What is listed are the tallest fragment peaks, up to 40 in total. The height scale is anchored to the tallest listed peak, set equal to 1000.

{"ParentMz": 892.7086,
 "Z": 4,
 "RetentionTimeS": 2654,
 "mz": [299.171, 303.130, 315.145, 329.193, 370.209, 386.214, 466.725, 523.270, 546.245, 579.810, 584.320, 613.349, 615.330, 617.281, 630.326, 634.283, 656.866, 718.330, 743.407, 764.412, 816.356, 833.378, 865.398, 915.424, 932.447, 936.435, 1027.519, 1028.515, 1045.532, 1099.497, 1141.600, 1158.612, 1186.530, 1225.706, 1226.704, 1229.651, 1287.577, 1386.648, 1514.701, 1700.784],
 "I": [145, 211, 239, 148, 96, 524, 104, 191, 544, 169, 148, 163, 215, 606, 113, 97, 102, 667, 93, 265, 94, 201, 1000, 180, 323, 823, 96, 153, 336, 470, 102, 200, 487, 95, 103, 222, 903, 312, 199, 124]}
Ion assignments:
| m/z | ion |
|---|---|
| 299.171 | int QAV |
| 303.130 | b3+ |
| 315.145 | int WQ |
| 329.193 | y3+ |
| 370.209 | int ALNA |
| 386.214 | y4+ |
| 546.245 | y5+ |
| 617.281 | y6+ |
| 630.326 | int PAYQAV |
| 634.283 | b6+ |
| 718.330 | y7+ |
| 816.356 | b8-NH3+ |
| 833.378 | b8+ |
| 865.398 | y8+ |
| 915.424 | b9-NH3+ |
| 932.447 | b9+ |
| 936.435 | y9+ |
| 1027.519 | b10-H2O+ |
| 1045.532 | b10+ |
| 1099.497 | y10+ |
| 1158.612 | b11+ |
| 1186.530 | y11+ |
| 1229.651 | b12+ |
| 1287.577 | y12+ |
| 1386.648 | y13+ |
| 1514.701 | y14+ |
| 1700.784 | y15+ |
Best candidate: TNSPAYQAVLLALNAAVGLWQVTSYAFTAC(cam)GPGR
Confidence in the match: 99%
Calculated monoisotopic mass: 3566.7980 Da
Mass error: +2.0 ppm
Intensity explained: 83%
Bond coverage: 20 of 33
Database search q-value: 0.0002

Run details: The sample: organism: Helicobacter pylori. Digestion was done with trypsin.